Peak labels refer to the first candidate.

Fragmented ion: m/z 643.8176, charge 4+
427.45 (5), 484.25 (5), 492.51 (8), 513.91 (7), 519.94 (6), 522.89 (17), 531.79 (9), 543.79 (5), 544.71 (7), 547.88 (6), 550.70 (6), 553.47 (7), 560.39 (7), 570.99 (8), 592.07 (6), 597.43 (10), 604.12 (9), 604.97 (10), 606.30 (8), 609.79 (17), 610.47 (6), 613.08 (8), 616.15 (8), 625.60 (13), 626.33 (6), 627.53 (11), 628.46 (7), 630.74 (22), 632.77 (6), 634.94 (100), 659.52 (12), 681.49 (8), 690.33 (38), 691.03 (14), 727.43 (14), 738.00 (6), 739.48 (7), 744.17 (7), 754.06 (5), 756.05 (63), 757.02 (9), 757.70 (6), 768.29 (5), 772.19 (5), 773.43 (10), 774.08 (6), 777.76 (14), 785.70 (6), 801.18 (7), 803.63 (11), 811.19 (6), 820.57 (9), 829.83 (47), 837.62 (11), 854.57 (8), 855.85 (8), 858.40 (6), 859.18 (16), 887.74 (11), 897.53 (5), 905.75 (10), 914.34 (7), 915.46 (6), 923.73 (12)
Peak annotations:
- 854.57: y8+
- 604.97: y12++
- 690.33: y14++
- 756.05: y15++
- 829.83: y16++
- 923.73: y18++
- 727.43: b6+
- 531.79: b9++
- 597.43: b10++
- 803.63: b15++
Ranking: {"DREQVVSTFMGNGLAIPHGTDEAK": 0.99}
Mods: none; Formula: C109H174N32O38S; Mass error: +1.0 ppm; Bond coverage: 7 of 23; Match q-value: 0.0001; Protein match: Mannitol-specific phosphotransferase enzyme IIA component (mtlF, P0A0D7); Location: 46-69; Taxon: Staphylococcus aureus; Observed mass: 2571.241 Da

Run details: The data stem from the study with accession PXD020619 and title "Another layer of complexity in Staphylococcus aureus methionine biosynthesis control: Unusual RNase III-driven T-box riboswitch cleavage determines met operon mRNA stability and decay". Taxonomy: Staphylococcus aureus subsp. aureus str. Newman. Peptides were generated by digestion with trypsin. Precursors were fragmented using CID. Fragments were measured at unit resolution, so match them within 0.5 m/z.